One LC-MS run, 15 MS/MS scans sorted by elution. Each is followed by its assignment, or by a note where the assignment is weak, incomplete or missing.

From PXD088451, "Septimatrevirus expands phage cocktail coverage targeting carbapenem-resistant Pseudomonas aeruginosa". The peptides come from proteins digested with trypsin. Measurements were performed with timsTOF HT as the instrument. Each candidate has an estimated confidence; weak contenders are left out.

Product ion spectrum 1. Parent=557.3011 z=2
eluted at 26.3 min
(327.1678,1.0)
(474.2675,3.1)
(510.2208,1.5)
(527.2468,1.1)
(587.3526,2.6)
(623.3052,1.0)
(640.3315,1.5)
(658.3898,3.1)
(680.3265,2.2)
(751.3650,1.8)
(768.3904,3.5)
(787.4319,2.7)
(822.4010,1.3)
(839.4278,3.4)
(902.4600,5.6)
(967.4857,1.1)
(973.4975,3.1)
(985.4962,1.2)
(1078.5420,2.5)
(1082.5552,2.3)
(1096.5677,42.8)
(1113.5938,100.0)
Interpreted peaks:
474.27	y4
587.35	y5 +L
658.39	y6 +A
787.43	y7 +E
327.17	b3 +(+27.99)-IAN
527.25	b5 +EA
640.33	b6 +L
510.22	b5-NH3
623.31	b6-NH3
1113.59	p
Suggested sequence: (+27.99)-IANEALADIR - 40%; else none of these - 60%
Precursor neutral mass: 1112.588 Da

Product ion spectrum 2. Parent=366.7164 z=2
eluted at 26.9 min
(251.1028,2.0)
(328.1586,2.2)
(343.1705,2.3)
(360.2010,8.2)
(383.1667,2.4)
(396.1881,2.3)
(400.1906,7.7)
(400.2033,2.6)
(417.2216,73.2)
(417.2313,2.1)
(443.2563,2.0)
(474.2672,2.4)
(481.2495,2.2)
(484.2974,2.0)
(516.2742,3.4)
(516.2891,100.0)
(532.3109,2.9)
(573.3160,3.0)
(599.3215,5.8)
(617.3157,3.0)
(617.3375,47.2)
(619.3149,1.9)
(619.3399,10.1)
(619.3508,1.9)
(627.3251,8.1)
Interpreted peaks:
360.20	y4
417.22	y5 +G
516.29	y6 +V
617.34	y7 +T
343.17	y4-NH3
400.19	y5-NH3
599.32	y7-H2O
Suggested sequence: LTVGGGAR at M+2 - 99%
PTMs: none; Bonds covered: 4 of 7; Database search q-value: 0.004; Precursor neutral mass: 731.418 Da (M+2 peak)

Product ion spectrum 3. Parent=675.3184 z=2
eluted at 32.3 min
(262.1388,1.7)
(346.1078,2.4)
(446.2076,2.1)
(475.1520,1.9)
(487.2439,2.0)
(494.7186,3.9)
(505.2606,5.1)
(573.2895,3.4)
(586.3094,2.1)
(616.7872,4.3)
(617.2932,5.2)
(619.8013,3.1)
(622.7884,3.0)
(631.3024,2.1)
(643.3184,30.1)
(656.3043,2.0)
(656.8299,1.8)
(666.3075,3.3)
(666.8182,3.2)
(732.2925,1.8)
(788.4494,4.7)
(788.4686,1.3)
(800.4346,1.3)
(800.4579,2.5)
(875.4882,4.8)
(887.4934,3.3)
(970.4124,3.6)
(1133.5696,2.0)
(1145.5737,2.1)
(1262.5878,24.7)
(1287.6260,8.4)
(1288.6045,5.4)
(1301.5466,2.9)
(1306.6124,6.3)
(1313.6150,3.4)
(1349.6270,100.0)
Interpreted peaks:
262.14	y2 +DK
505.26	y4 +DK
788.45	y7 +GLI
875.49	y8 +S
1133.57	y10 +EE
346.11	b3 +(+27.99)-GME
475.15	b4 +E
732.29	b7 +SGL
487.24	y4-H2O
666.31	p-H2O(2+)
1349.63	p
Suggested sequence: (+27.99)-GMEESGLIDKDK - 35%; else none of these - 65%
Precursor neutral mass: 1348.622 Da

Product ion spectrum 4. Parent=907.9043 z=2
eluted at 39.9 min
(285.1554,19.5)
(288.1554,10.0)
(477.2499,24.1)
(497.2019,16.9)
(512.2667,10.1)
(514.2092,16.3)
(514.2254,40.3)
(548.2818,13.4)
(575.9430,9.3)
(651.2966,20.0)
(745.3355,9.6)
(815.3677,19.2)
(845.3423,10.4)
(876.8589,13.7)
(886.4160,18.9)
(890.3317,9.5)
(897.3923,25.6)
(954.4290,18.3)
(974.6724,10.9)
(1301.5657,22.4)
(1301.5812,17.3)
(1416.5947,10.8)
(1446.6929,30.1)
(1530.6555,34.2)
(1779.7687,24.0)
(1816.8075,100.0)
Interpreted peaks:
477.25	y5
548.28	y6 +A
897.39	y9 +EGY
954.43	y10 +G
1301.58	y13 +PSY
651.30	y13(2+)
1416.59	y14 +D
1530.66	y15 +N
815.37	y16(2+) +V
285.16	b3 +NAV
514.23	b5 +ND
497.20	b5-NH3
Suggested sequence: NAVNDPSYGEGYASTGGR - 90%
PTMs: none; Bonds covered: 8 of 17; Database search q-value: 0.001; Precursor neutral mass: 1813.794 Da

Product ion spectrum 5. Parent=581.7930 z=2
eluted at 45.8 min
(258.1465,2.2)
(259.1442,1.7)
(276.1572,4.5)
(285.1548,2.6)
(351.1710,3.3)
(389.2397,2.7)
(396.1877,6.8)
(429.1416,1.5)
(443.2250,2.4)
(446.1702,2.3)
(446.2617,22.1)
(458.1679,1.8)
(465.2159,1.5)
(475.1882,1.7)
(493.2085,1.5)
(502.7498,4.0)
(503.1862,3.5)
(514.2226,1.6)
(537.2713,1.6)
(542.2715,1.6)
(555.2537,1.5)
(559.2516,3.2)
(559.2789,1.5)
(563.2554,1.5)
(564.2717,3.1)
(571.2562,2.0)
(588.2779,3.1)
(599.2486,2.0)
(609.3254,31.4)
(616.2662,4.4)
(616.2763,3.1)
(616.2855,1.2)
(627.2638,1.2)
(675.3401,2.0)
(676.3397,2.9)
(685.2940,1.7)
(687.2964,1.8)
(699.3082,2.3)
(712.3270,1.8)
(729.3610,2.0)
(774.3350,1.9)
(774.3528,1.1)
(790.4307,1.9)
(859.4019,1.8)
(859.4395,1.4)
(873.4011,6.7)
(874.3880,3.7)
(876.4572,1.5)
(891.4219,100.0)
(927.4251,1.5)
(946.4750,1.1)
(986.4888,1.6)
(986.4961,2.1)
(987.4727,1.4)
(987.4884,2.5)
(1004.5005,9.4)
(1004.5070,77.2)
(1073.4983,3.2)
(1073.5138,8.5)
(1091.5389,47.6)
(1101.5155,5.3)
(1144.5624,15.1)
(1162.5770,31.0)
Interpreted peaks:
276.16	y2 +EK
389.24	y3 +L
446.26	y4 +G
609.33	y5 +Y
891.42	y8 +D(-18.01)GQ
1004.51	y9 +L
1091.54	y10 +S
258.15	y2-H2O
874.39	y8-NH3
986.50	y9-H2O
987.47	y9-NH3
537.27	y10-H2O(2+)
351.17	b4-H2O
699.31	b7-H2O
1162.58	p
396.19	internal-LD(-18.01)GQ
446.17	internal-D(-18.01)GQY
Suggested sequence: ASLD(-18.01)GQYGLEK - 85%; else none of these - 15%
PTMs: dehydration on D4; Bonds covered: 7 of 10; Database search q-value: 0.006; Precursor neutral mass: 1161.571 Da

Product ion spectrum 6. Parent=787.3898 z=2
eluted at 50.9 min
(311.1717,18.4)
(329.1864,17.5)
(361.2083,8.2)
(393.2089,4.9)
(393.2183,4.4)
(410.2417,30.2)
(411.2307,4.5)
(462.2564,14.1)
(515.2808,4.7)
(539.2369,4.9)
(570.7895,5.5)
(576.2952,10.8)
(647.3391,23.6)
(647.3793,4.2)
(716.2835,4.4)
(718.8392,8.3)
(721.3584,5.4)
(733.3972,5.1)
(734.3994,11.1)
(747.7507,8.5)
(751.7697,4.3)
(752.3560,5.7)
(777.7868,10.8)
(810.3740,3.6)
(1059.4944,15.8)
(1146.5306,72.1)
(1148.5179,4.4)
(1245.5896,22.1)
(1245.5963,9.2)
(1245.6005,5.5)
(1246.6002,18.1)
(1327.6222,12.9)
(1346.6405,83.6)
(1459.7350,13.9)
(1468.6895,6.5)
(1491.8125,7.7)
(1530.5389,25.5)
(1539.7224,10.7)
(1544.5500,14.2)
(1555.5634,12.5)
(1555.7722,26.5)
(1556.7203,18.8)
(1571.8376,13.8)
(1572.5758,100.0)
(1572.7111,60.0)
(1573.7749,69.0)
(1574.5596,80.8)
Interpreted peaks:
361.21	y3 +VDK
462.26	y4 +T
576.30	y5 +N
647.34	y6 +A
1059.49	y10
1146.53	y11 +S
1245.60	y12 +V
1346.64	y13 +T
1459.74	y14 +I
329.19	b3 +NIT
515.28	b5 +VS
721.36	y14-H2O(2+)
311.17	b3-H2O
410.24	b4-H2O
411.23	b4-NH3
810.37	b8-H2O
1573.77	p
Suggested sequence: NITVSDDT(-18.01)VANTVDK - 30%; else NITVSD(-18.01)DTVANTVDK - 30%; else NITVSDD(-18.01)TVANTVDK - 30%
Precursor neutral mass: 1572.765 Da

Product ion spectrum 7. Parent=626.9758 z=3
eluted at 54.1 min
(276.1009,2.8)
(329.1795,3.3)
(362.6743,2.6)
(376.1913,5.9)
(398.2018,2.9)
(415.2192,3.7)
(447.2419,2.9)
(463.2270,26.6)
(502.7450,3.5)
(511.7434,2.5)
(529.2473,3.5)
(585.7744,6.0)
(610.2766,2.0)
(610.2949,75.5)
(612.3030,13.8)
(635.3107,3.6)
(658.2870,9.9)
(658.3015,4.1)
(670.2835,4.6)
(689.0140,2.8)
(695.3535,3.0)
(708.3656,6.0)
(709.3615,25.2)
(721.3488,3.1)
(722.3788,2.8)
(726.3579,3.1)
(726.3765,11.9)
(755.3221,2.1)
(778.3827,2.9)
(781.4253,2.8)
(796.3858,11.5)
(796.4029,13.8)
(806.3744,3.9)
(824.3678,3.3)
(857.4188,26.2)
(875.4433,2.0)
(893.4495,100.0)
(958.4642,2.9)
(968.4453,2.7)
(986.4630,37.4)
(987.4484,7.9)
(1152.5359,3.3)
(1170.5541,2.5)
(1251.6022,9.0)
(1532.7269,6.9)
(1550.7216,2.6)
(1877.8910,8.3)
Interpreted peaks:
376.19	y3 +SNR
463.23	y4 +S
610.29	y5 +F
709.36	y6 +V
796.40	y7 +S
893.45	y8 +P
511.74	y9(2+) +E
726.38	b8
857.42	b9 +M
986.46	b10 +E
1170.55	b12 +PS
585.77	b12(2+)
635.31	b13(2+) +V
778.38	y7-H2O
875.44	y8-H2O
502.75	y9-H2O(2+)
708.37	b8-H2O
968.45	b10-H2O
1152.54	b12-H2O
1251.60	b13-H2O
958.46	a10
276.10	internal-SGM
Suggested sequence: T(-18.01)SKPSVSGMEPSVFSSNR - 10%; else TS(-18.01)KPSVSGMEPSVFSSNR - 10%; else TSKPSVS(-18.01)GMEPSVFSSNR - 10%; else TSKPS(-18.01)VSGMEPSVFSSNR - 10%; else none of these - 60%
Precursor neutral mass: 1877.906 Da

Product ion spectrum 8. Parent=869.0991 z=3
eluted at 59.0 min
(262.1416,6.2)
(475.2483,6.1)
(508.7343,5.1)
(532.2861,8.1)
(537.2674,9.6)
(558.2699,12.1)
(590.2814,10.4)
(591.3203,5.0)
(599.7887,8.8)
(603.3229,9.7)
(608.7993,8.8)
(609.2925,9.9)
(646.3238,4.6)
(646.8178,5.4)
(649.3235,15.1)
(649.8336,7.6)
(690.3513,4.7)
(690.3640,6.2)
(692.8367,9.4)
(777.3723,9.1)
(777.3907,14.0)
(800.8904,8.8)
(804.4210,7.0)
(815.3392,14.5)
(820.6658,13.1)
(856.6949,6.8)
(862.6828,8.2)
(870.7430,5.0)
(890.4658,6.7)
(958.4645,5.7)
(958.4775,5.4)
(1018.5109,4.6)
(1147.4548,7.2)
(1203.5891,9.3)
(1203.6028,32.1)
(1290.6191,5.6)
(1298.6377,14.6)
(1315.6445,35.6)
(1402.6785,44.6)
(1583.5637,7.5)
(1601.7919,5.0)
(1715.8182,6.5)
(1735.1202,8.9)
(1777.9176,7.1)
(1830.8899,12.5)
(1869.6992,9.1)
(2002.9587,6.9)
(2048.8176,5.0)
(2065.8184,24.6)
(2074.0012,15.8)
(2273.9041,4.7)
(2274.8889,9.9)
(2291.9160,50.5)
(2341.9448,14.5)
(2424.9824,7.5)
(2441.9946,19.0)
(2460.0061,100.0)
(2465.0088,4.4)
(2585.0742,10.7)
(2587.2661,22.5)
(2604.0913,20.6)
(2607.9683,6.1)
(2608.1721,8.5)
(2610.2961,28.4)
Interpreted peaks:
532.29	y5
603.32	y6 +A
690.35	y7 +S
777.39	y8 +S
890.47	y9 +L
1203.60	y12 +PTD
1290.62	y13 +S
508.73	b8(2+)
558.27	b9(2+) +V
608.80	b10(2+) +T
1315.64	b11 +V
1402.68	b12 +S
800.89	b14(2+) +PT
1715.82	b15 +D
958.46	b17(2+) +LS
2002.96	b18 +S
2074.00	b19 +A
599.79	b10-H2O(2+)
1298.64	b11-NH3
649.32	b11-H2O(2+)
692.84	b12-H2O(2+)
Suggested sequence: KEQSGHYWVTVSPTDLSSASAAQR - 90%
PTMs: none; Bonds covered: 11 of 23; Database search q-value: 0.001; Precursor neutral mass: 2604.275 Da

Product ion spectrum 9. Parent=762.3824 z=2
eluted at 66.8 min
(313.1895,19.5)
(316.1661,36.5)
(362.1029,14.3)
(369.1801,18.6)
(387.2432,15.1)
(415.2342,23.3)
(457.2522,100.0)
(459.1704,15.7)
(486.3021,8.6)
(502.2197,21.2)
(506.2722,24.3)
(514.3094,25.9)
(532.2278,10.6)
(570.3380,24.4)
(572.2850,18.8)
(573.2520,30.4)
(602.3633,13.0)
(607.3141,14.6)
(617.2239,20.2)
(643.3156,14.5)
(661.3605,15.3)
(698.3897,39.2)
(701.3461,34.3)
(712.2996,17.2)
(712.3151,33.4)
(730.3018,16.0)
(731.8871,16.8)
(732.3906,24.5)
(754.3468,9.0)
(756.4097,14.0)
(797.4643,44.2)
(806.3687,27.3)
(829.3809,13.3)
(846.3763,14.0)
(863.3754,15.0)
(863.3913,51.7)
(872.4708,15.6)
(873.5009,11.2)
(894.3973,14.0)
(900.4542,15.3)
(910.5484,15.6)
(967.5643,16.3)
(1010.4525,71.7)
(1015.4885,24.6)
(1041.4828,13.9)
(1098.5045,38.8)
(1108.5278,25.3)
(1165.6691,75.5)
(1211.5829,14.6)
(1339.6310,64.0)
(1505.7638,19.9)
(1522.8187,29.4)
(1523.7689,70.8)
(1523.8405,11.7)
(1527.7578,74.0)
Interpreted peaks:
806.37	y7
863.39	y8 +G
1010.45	y9 +F
316.17	b3 +MIA
415.23	b4 +V
514.31	b5 +V
572.29	y5-H2O
573.25	y5-NH3
387.24	a4
Suggested sequence: MIAVVFGTN(+0.98)SEQAR - 55%; else MIAVVFGTNSEQ(+0.98)AR - 20%; else none of these - 25%
Precursor neutral mass: 1522.750 Da

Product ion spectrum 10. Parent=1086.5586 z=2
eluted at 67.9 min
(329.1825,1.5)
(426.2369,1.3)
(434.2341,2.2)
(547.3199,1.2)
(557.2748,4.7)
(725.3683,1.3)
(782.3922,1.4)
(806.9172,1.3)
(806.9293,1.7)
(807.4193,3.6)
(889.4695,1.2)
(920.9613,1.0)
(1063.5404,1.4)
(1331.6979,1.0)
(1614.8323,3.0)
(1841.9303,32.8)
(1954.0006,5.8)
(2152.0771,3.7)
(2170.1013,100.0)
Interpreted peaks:
434.23	y4
547.32	y5 +I
889.47	y9
1063.54	y11 +SS
806.92	y18(2+)
807.42	y18(2+) iso1
Suggested sequence: SNIPM(+15.99)PAGGPGLSSGGEVITTGR at M+1 - 55%; else none of these - 45%
Precursor neutral mass: 2171.103 Da (M+1 peak)

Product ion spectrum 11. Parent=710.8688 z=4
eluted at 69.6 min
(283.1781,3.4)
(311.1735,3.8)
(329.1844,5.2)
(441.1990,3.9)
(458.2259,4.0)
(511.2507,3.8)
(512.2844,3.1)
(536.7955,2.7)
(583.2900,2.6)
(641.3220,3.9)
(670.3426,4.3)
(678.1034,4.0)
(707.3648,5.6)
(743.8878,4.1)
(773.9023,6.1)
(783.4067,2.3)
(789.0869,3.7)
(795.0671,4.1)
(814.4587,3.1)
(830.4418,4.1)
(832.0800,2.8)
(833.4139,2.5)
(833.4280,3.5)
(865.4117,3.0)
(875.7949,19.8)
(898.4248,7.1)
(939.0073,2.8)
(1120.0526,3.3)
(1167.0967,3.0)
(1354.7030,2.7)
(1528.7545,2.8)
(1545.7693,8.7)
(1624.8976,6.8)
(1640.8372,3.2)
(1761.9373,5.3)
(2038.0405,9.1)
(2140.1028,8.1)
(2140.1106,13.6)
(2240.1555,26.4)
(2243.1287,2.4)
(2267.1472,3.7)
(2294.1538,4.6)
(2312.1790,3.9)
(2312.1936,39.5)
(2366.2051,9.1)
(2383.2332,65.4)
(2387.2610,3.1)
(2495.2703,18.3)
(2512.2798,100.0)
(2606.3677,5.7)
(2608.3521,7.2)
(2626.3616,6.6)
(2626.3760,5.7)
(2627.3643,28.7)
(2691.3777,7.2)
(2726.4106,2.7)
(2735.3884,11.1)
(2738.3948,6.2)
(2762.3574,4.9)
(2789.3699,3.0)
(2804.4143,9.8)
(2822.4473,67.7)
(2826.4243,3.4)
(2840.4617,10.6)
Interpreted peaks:
512.28	y4
641.32	y5 +E
898.42	y7 +QE
1624.90	y13
1761.94	y14 +H
2140.10	y17 +TYN
2312.19	y19 +AT
2383.23	y20 +A
2512.28	y21 +E
875.79	y22(3+) +L
2726.41	y23 +T
329.18	b3 +NTL
458.23	b4 +E
2294.15	y19-H2O
2366.21	y20-NH3
2495.27	y21-NH3
2608.35	y22-NH3
1354.70	y23-H2O(2+)
311.17	b3-H2O
441.20	b4-NH3
511.25	b5-H2O
2312.18	b20-NH3
2840.46	p
Suggested sequence: NTLEAATTYNHTLITK(+57.02)IQEEVHEK - 35%; else none of these - 65%
Precursor neutral mass: 2839.446 Da

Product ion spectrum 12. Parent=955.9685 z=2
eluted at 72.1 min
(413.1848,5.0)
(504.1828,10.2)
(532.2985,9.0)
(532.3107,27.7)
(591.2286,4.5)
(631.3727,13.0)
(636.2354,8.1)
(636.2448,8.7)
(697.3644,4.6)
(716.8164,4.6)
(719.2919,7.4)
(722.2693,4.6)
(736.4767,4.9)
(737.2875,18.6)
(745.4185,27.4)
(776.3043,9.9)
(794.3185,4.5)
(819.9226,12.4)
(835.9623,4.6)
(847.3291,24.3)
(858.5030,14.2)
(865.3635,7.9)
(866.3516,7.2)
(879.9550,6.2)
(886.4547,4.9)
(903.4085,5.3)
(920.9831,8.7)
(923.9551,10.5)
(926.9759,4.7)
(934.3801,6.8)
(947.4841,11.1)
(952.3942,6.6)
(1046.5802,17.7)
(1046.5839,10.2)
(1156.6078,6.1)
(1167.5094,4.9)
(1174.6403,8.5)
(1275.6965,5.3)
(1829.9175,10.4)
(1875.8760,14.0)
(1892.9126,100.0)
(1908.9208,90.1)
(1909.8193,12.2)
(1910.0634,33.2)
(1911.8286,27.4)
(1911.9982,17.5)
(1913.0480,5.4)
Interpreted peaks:
532.31	y6
631.37	y7 +V
745.42	y8 +N
858.50	y9 +I
1046.58	y11 +ST
1174.64	y13 +GA
1275.70	y14 +T
636.24	b5
737.29	b6 +T
794.32	b7 +G
865.36	b8 +A
952.39	b9 +S
504.18	b4-H2O
719.29	b6-H2O
776.30	b7-H2O
847.33	b8-H2O
934.38	b9-H2O
Suggested sequence: (+27.99)-FNTMNTGASTINVSGLGAK - 75%; else FNT(+27.99)MNTGASTINVSGLGAK - 5%; else none of these - 20%
Precursor neutral mass: 1909.922 Da

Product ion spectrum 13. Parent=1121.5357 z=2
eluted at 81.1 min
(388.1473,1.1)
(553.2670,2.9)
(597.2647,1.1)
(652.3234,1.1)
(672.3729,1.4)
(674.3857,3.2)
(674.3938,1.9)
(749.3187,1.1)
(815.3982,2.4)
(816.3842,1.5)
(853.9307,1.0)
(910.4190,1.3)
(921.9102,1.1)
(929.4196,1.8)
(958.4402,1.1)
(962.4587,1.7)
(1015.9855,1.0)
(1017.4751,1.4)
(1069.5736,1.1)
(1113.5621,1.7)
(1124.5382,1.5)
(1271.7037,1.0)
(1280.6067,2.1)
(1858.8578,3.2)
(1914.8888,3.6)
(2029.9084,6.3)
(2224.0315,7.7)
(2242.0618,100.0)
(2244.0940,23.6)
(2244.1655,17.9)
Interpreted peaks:
553.27	y4
652.32	y5 +V
910.42	y7 +EE
1280.61	y11
929.42	y16(2+)
1914.89	y17 +G
2029.91	y18 +D
815.40	b8
962.46	b9 +F
2242.06	p
Suggested sequence: VIDGPFADFN(+0.98)GVVEEVNYEK - 85%; else none of these - 15%
PTMs: deamidation on N10; Bonds covered: 8 of 19; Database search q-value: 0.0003; Precursor neutral mass: 2241.057 Da

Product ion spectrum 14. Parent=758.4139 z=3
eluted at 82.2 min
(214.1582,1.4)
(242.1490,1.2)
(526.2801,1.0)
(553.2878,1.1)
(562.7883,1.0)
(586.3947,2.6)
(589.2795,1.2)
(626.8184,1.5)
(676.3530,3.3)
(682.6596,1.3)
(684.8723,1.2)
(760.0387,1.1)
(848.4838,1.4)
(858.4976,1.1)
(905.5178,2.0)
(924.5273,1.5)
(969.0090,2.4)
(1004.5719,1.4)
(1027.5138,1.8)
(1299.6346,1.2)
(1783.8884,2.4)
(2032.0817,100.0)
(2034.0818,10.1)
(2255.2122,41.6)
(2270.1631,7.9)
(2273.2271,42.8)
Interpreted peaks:
586.39	y5
848.48	y7 +DF
905.52	y8 +G
1004.57	y9 +V
2032.08	y19
242.15	b2 +QI
1027.51	b10
684.87	b13(2+) +LEV
626.82	b12-NH3(2+)
676.35	b13-NH3(2+)
1783.89	b17-NH3
214.16	a2
2273.23	p
Suggested sequence: QIPSGSMKPTLEVGDFILVNK - 90%
PTMs: none; Bonds covered: 6 of 20; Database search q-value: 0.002; Precursor neutral mass: 2272.220 Da

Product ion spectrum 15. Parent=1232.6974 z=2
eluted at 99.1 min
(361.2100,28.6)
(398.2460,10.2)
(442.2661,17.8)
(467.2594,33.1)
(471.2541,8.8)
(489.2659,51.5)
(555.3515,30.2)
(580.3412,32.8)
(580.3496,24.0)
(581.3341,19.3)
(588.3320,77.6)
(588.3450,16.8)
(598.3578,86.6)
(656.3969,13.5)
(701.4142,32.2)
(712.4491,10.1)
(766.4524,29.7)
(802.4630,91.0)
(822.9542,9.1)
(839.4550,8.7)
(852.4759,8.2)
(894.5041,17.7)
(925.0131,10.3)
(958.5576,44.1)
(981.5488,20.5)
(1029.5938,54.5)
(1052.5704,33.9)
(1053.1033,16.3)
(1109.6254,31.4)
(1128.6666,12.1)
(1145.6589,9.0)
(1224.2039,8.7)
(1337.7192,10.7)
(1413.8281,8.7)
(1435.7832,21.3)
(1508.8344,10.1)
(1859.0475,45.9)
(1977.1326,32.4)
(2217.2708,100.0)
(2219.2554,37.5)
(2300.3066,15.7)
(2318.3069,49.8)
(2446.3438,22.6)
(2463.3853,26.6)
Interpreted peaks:
361.21	y3 +LTQ
489.27	y4 +Q
588.33	y5 +V
701.41	y6 +I
802.46	y7 +T
958.56	y9 +GV
1029.59	y10 +A
1128.67	y11 +V
398.25	b4
598.36	b6 +SL
766.45	b8 +PA
894.50	b9 +Q
981.55	b10 +S
1052.57	b11 +A
1435.78	b15
2217.27	b23
2318.31	b24 +T
471.25	y4-H2O
467.26	b5-H2O
580.34	b6-H2O
581.33	b6-NH3
1859.05	b20-H2O
2300.31	b24-H2O
442.27	internal-TIVQ
Suggested sequence: VNAISLPAQSAGNLVAGVTIVQLTQ - 99%
PTMs: none; Bonds covered: 16 of 24; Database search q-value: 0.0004; Precursor neutral mass: 2463.380 Da